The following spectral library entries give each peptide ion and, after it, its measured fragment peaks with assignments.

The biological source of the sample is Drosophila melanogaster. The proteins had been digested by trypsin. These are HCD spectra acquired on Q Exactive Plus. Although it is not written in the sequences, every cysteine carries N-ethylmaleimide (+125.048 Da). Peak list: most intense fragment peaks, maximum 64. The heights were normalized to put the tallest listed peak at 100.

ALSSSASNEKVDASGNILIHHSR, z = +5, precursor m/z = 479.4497
172.072 13 int(GN)
175.072 40 int(SS)
175.119 24 y1
185.129 74 b2
199.181 18 int(IL-CO)
200.140 15
201.124 13 int(LS)
227.176 10 int(IL)
240.135 15
244.093 25 int(NE)
248.161 12
262.151 21 y2
268.638 49 y4++
272.160 10 b3
285.156 10 int(GNI)
315.130 12
325.180 40 y5++
361.245 12
366.683 12
381.722 78 y6++
399.210 54 y3
428.215 11 b5-H2O
438.265 21 y7++
452.994 11
495.286 25 y8++
505.011 13
505.262 10
510.305 24
515.284 17 y9-NH3++
516.622 11
523.797 58 y9++
536.269 100 y4
553.297 10
558.803 11 y10-NH3++
567.312 34 y10++
593.823 14 y11-H2O++
596.300 14
597.316 16 y16+++
597.651 22 y16+++ isotope
602.831 23 y11++
620.653 21
626.326 46 y17+++
626.659 58 y17+++ isotope
644.001 10
644.338 15
646.378 32
649.353 77 y5
650.005 22 y18+++
650.342 37 y18+++ isotope
651.834 12 y12-NH3++
660.344 35 y12++
664.339 11
673.013 23
679.016 69 y19+++
702.357 10
708.026 17 y20+++
709.880 27 y13++
744.353 11
761.405 41
762.444 42 y6
772.423 11
773.927 10 y14++
774.427 11 y14++ isotope
924.470 10
Confidence: 99%

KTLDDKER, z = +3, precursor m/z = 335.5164
70.066 4
74.061 3 Imm-T
84.045 3 Imm-E-H2O
84.081 100 Imm-K-NH3
85.066 4
86.097 14 Imm-L/I
88.040 5 Imm-D
97.168 1
97.171 2
101.071 2
101.108 1 a1
102.092 2
110.072 20
112.088 3 Imm-R-NH3
120.081 2
129.102 24
130.087 3
138.066 2
143.118 1
158.093 1 y1-NH3
175.119 11 y1
181.108 3
184.109 1
185.129 2
187.144 23 int(TL-CO)
197.129 3 int(TL-H2O)
199.108 2
208.119 10 y3-NH3++
209.092 2
209.104 5
213.123 4 b2-NH3
215.139 6 int(TL)
216.632 13 y3++
221.624 3
225.123 1
226.118 3
229.118 1 int(LD)
244.130 2 int(DK)
256.627 1
265.140 7 y4-H2O++
265.632 9 y4-NH3++
274.145 56 y4++
286.151 1 y2-H2O
304.162 19 y2
323.838 2
325.691 1
326.208 1 b3-NH3
329.842 17 precursor-NH3+++
331.659 5 y5++
388.201 10 y6++
406.180 2
429.720 4 y7-H2O++
432.257 6 y3
438.725 20 y7++
440.252 1 b4-H2O
441.235 7 b4-NH3
443.717 5
458.260 4 b4
460.288 5
531.326 8
547.284 5 y4
556.264 1 b5-NH3
644.300 2 y5-H2O
662.311 15 y5
Confidence: 99%

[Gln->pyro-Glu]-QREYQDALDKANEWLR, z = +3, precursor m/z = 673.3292
143.118 10
147.113 11
175.119 25 y1
183.113 11
199.180 9
200.140 29 int(KA)
201.087 16
211.181 9
226.119 13
228.134 13
234.144 8
237.124 100
244.093 23 int(QD)
244.129 10 int(DK)
254.149 7
265.118 27
314.170 14
347.228 7
358.136 13
402.169 13 b6++
416.260 8
458.753 20 y7++
471.219 8
474.282 13 y3
516.266 9 y8++
572.806 8 y9++
608.328 26 y10++
642.306 10 b11-H2O++
642.427 9
651.308 10 b11++
663.342 12
667.324 15 precursor-H2O+++
667.656 23 precursor-NH3+++
688.308 9 b5
690.400 12
698.456 20
717.367 37 y5
741.496 8
759.444 10
761.424 12
767.852 8
772.428 7
779.731 8
788.405 47 y6
803.332 52 b6
817.075 8
822.413 12
830.477 8
837.473 10
873.472 7
874.370 37 b7
874.507 18
877.450 9
916.504 25 y7
917.511 34
952.501 22
958.496 20
976.517 9
987.452 22 b8
1030.601 10
1031.519 22 y8
1071.585 10
1081.542 55
1102.480 38 b9
Confidence: 99%

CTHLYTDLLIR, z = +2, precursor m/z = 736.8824
110.072 46 Imm-H
120.081 44
129.103 49
130.086 12
136.076 41 Imm-Y
147.113 15
173.129 16
175.090 16
175.119 59 y1
183.149 25
187.108 10
200.140 11
201.124 18
203.085 35
211.144 11
215.139 12
226.118 9
228.135 14
257.059 14
274.104 20
288.203 14 y2
316.168 9
330.113 12 b2
334.143 16
345.177 15
348.159 10
373.172 14
401.287 13 y3
419.233 10
439.176 18 a3
447.227 23
449.161 11 b3-H2O
467.171 72 b3
502.335 9
514.372 49 y4
518.302 9
546.296 10
552.260 17 a4
572.330 35 y9++
580.255 40 b4
629.400 12 y5
631.359 15
680.373 13
710.383 25
714.354 32
727.877 17 precursor-H2O++
730.447 37 y6
743.320 16 b5
801.521 11
841.467 16
864.568 30
888.551 14
893.509 100 y7
928.566 71
946.539 18
959.394 25 b7
1003.579 43
1006.594 57 y8
1027.628 10
1072.483 12 b8
1102.649 35
1143.652 23 y9
1152.604 13
1185.562 11 b9
Confidence: 99%